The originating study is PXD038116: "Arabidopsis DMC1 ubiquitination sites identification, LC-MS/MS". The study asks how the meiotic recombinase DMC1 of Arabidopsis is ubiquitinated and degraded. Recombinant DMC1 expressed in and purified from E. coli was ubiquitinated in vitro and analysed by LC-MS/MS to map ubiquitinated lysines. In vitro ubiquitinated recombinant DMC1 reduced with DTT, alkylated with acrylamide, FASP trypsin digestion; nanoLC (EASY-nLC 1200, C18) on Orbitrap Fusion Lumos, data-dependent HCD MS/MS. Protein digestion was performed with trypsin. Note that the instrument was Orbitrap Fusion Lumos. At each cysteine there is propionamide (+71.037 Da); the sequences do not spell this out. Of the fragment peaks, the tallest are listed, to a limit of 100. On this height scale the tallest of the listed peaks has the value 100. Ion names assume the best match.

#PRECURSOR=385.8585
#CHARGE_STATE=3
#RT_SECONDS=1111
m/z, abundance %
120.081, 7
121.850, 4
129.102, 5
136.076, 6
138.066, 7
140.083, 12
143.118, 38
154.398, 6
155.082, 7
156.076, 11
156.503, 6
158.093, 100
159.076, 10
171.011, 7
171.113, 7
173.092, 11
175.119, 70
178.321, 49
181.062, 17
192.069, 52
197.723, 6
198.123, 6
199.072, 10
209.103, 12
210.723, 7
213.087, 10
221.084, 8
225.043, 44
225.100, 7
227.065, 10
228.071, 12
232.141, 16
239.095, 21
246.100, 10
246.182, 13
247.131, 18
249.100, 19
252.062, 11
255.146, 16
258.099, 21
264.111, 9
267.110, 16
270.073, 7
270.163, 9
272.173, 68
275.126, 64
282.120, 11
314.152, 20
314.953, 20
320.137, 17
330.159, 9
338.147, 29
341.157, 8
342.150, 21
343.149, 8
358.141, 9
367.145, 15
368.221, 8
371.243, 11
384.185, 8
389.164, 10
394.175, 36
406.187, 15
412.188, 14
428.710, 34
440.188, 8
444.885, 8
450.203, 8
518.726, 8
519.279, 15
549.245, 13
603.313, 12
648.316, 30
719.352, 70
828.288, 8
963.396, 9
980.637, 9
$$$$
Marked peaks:
- y1, 175.119
- y2, 232.141
- y3, 406.187
- y5, 648.316
- y6, 719.352
- y7^2+, 428.710
- b2, 171.113
- y1-NH3, 158.093
- y3-NH3, 389.164
- a2, 143.118
- internal AEH-H2O, 320.137
- internal AEH, 338.147
Best hit: VAEHAEICGR 0.99
Calculated monoisotopic mass: 1154.5502 Da
Mass error: +3.0 ppm
Bond coverage: 7 of 9
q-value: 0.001
Order not fixed by the main ion series: V1-A2, E6-I7